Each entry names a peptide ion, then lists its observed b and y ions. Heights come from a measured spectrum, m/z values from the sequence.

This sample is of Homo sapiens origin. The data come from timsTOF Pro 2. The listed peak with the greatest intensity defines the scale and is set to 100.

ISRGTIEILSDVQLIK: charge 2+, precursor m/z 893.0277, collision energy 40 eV
[260.197,33] = y2+, [357.224,100] = b3+, [373.281,58] = y3+, [600.408,81] = y5+, [628.378,55] = b6+, [715.435,16] = y6+, [757.420,31] = b7+, [802.467,8] = y7+, [870.504,13] = b8+, [915.551,30] = y8+
[983.588,38] = b9+, [1070.620,36] = b10+, [1157.678,33] = y10+, [1185.647,72] = b11+, [1284.716,47] = b12+, [1412.774,25] = b13+, [1525.858,20] = b14+

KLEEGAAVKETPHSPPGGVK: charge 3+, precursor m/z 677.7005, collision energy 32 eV
[438.240,93] = y9++, [500.271,50] = b4+, [617.333,63] = y12++, [628.330,53] = b6+, [641.362,40] = y7+, [695.870,89] = b13++, [739.386,100] = b14++, [766.415,81] = y16++, [830.936,71] = y17++, [875.473,23] = y9+
[942.994,78] = b19++, [952.000,32] = y19++, [1055.573,37] = b10+

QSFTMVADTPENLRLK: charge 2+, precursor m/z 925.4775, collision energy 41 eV
[363.166,67] = b3+, [464.214,42] = b4+, [643.425,35] = y5+, [694.323,39] = b6+, [772.468,38] = y6+, [869.520,100] = y7+, [880.387,66] = b8+, [970.568,42] = y8+, [981.435,45] = b9+, [1085.595,36] = y9+
[1156.632,45] = y10+, [1255.700,48] = y11+, [1487.789,37] = y13+

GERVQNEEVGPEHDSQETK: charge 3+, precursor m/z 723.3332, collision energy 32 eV
[248.160,46] = y2+, [377.203,50] = y3+, [407.196,56] = b7++, [442.241,28] = b4+, [471.717,80] = b8++, [521.252,100] = b9++, [535.741,42] = y9++, [564.252,12] = y10++, [592.294,28] = y5+, [613.786,53] = y11++
[684.342,73] = b6+, [707.321,43] = y6+, [731.339,19] = b13++, [813.385,22] = b7+, [942.428,29] = b8+, [1011.443,25] = b18++, [1070.475,20] = y9+, [1127.496,20] = y10+

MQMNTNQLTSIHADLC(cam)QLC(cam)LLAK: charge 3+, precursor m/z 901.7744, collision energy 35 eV
[260.106,50] = b2+, [391.147,98] = b3+, [444.318,47] = y4+, [505.190,55] = b4+, [559.807,53] = y9++, [604.349,42] = y5+, [606.237,64] = b5+, [721.368,70] = y12++, [821.426,34] = y14++, [845.491,26] = y7+
[849.901,74] = b15++, [928.492,34] = y16++, [992.521,100] = y17++, [1005.522,30] = y8+, [1049.543,39] = y18++, [1100.067,44] = y19++, [1118.606,40] = y9+, [1149.503,6] = b10+, [1157.088,78] = y20++, [1222.608,48] = y21++
[1233.633,13] = y10+

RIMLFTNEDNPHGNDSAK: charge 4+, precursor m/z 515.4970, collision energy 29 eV
[218.150,12] = y2+, [296.140,22] = y6++, [305.182,46] = y3+, [401.233,58] = b3+, [514.317,73] = b4+, [527.731,53] = y10++, [534.252,54] = y5+, [591.273,40] = y6+, [592.252,100] = y11++, [649.274,40] = y12++
[661.385,52] = b5+, [728.332,31] = y7+, [825.385,58] = y8+, [939.428,26] = y9+, [1054.455,20] = y10+, [1183.497,15] = y11+

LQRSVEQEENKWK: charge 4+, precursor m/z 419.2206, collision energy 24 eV
[242.150,42] = b2+, [288.169,24] = y4++, [333.192,100] = y2+, [421.230,70] = b7++, [461.287,73] = y3+, [481.241,94] = y7++, [485.283,58] = b4+, [575.330,36] = y4+, [607.294,60] = b10++, [704.373,38] = y5+
[713.394,46] = b6+, [764.381,30] = b12++, [833.415,58] = y6+, [841.453,44] = b7+, [961.474,43] = y7+, [1099.538,25] = b9+

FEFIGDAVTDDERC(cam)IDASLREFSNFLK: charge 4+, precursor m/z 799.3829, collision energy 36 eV
[277.118,32] = b2+, [424.187,100] = b3+, [537.271,31] = b4+, [577.322,8] = y9++, [594.292,31] = b5+, [608.340,19] = y5+, [656.356,53] = y11++, [709.319,23] = b6+, [780.356,21] = b7+, [1050.513,5] = y17++
[1108.026,27] = y18++

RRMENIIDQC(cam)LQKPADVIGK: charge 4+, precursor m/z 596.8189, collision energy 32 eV
[400.713,44] = b6++, [457.255,48] = b7++, [514.769,44] = b8++, [531.314,28] = y5+, [534.824,31] = y10++, [578.798,79] = b9++, [658.814,100] = b10++, [699.404,58] = y7+, [715.356,38] = b11++, [736.382,36] = y13++
[779.385,33] = b12++, [827.499,53] = y8+, [843.432,51] = b13++, [849.466,46] = y15++, [955.557,35] = y9+, [984.991,17] = b16++, [1068.641,27] = y10+, [1156.589,25] = b9+